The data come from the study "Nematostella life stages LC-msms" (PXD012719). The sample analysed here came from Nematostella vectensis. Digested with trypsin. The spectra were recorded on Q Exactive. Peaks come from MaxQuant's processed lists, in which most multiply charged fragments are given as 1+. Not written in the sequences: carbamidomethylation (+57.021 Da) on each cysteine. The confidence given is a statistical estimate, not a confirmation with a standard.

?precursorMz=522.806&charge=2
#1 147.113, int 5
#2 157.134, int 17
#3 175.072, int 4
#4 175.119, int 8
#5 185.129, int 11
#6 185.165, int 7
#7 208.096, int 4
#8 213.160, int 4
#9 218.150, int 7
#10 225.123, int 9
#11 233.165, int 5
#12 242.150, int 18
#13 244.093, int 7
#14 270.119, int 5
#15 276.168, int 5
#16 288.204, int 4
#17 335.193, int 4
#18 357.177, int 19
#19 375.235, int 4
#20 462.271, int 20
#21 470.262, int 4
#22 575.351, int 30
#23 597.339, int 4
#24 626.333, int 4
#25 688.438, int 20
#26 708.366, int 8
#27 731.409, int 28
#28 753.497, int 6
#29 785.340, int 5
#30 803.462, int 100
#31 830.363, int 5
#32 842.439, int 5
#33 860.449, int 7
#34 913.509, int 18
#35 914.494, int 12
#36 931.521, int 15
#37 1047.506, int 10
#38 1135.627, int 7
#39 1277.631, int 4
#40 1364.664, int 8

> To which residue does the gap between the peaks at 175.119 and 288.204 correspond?
It works out to 113.085, which fits leucine or isoleucine (L/I) (residue mass 113.084).

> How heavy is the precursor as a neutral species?
In daltons, 1043.597, from (m/z − 1.00728) × 2.

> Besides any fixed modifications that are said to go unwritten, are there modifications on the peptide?
Negative.

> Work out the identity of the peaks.
y1 (175.119) | y2 (288.204) | y3 (375.235) | y4 (462.271) | y5 (575.351) | y6 (688.438) | y7 (803.462) | y8 (931.521) | b2 (242.150) | b3 (357.177) | b4 (470.262) | y8-H2O (913.509) | y8-NH3 (914.494) | b2-NH3 (225.123) | int(SS) (175.072) | int(QD) (244.093)

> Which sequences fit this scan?
IQDIISSIR (confidence 99%)